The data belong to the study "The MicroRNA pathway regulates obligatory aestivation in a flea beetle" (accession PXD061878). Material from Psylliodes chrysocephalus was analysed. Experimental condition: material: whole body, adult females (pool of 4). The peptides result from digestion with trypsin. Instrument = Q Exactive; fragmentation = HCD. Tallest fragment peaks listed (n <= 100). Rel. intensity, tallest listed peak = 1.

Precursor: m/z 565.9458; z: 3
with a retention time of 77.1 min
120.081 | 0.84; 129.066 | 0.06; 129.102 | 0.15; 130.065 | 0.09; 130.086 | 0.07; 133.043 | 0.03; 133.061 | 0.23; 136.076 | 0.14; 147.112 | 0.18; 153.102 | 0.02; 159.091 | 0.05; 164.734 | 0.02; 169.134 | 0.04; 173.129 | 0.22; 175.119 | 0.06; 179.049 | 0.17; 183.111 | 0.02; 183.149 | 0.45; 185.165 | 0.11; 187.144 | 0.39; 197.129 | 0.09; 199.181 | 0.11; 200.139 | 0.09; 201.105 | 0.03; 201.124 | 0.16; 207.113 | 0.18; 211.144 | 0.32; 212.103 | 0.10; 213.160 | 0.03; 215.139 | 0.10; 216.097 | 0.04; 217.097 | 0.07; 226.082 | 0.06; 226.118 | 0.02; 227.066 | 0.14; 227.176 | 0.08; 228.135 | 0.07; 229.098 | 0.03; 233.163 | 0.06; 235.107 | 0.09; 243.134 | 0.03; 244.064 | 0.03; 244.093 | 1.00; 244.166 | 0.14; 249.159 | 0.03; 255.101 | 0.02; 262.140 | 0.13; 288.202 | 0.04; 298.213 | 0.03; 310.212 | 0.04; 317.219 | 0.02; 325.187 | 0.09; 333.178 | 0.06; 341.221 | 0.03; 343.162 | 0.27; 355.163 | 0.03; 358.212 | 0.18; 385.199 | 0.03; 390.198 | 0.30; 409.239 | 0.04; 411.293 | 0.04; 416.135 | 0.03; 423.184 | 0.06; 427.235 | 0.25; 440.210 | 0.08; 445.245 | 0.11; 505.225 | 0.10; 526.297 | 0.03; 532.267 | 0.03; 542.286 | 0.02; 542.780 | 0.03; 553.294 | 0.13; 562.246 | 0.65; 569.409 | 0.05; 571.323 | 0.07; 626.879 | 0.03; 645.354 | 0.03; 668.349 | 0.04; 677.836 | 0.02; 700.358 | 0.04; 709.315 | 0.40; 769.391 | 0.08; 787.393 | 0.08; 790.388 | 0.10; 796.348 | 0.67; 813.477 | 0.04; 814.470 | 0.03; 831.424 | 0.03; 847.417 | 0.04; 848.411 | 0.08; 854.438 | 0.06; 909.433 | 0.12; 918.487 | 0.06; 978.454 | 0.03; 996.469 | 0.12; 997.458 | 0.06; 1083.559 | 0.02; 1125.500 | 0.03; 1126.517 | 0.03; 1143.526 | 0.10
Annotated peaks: 147.112: y1 +K, 262.140: y2 +D, 333.178: y3 +A, 390.198: y4 +G, 505.225: y5 +D, 562.246: y6 +G, 709.315: y7 +F, 355.163: y7^2, 796.348: y8 +S, 909.433: y9 +L, 996.469: y10 +S, 1143.526: y11 +F, 244.093: b2 +DQ, 343.162: b3 +V, 440.210: b4 +P, 553.294: b5 +I, 700.358: b6 +F, 787.393: b7 +S, 129.102: y1-H2O, 130.086: y1-NH3, 978.454: y10-H2O, 1126.517: y11-NH3, 226.082: b2-H2O, 227.066: b2-NH3, 423.184: b4-NH3, 769.391: b7-H2O, 216.097: a2, 848.411: p^2, 129.066: GA internal, 169.134: VP-CO internal, 173.129: SL-CO internal, 183.111: SL-H2O internal, 183.149: PI-CO internal, 197.129: VP internal, 200.139: QV-CO internal, 201.124: SL internal, 207.113: FS-CO internal, 211.144: PI internal, 217.097: FS-H2O internal, 228.135: QV internal, 235.107: FS internal, 310.212: VPI internal, 325.187: QVP internal, 358.212: PIF internal, 445.245: PIFS internal, 120.081: imm. F
Candidate sequences:
1. DQVPIFSLSFGDGADK: very strong
Monoisotopic mass: 1694.8152 Da
Mass error: +0.2 ppm
Bond coverage: 14 of 15
Organism: Psylliodes chrysocephalus
Precursor neutral mass: 1694.816 Da